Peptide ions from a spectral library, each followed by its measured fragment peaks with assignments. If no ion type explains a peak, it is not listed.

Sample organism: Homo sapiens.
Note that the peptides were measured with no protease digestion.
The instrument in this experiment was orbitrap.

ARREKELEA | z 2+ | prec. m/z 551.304
- 201.0869 6 <y2-18>
- 211.1192 2 <b2-17>
- 228.1456 1 <b2>
- 321.1956 4 <b5^2+>
- 376.7122 2 <b6-18^2+>
- 384.2460 2 <b3>
- 433.7469 2 <b7-17^2+>
- 498.2679 2 <b8-17^2+>
- 513.2885 2 <b4>
- 542.3010 2 <prec-18^2+>
- 624.3569 4 <b5-17>
- 753.4001 15 <b6-17>
- 770.4260 9 <b6>
- 855.5162 10 <a7>
- 866.4832 2 <b7-17>
- 874.4619 1 <y7>
- 883.5096 6 <b7>
- 984.5579 9 <a8>
- 1012.5524 11 <b8>
- 1013.5349 3 <y8-17>
- 1030.5632 39 <y8>
- 1101.5997 100 <prec>
Match confidence: 0.99

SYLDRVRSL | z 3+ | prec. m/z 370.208
- 112.0869 2 <R-17 immonium>
- 132.1018 4 <y1>
- 136.0757 56 <Y immonium>
- 201.1230 3 <y2-18>
- 219.1340 2 <y2>
- 223.1078 61 <a2>
- 251.1029 2 <b2>
- 364.2143 2 <y6-18^2+>
- 375.2354 3 <y3>
- 385.2196 2 <int(LDR)>
- 456.2928 1 <y4-18>
- 474.3031 6 <y4>
- 484.2840 1 <int(LDRV)>
- 613.3773 8 <y5-17>
- 630.4039 26 <y5>
- 728.4046 36 <y6-17>
- 745.4307 100 <y6>
- 841.4866 6 <y7-17>
- 858.5148 91 <y7>
- 1021.5787 32 <y8>
Match confidence: 0.99

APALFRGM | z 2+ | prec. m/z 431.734
- 120.0808 40 <F immonium>
- 141.1022 30 <a2>
- 169.0971 25 <b2>
- 240.1346 4 <b3>
- 282.1816 2 <int(PAL)>
- 332.1970 1 <int(ALF)>
- 346.1542 5 <y3-17>
- 363.1813 3 <y3>
- 417.2611 1 <int(LFR)>
- 488.2974 3 <int(ALFR)>
- 493.2227 2 <y4-17>
- 510.2493 21 <y4>
- 623.3330 47 <y5>
- 694.3700 100 <y6>
- 791.4226 22 <y7>
Match confidence: 0.99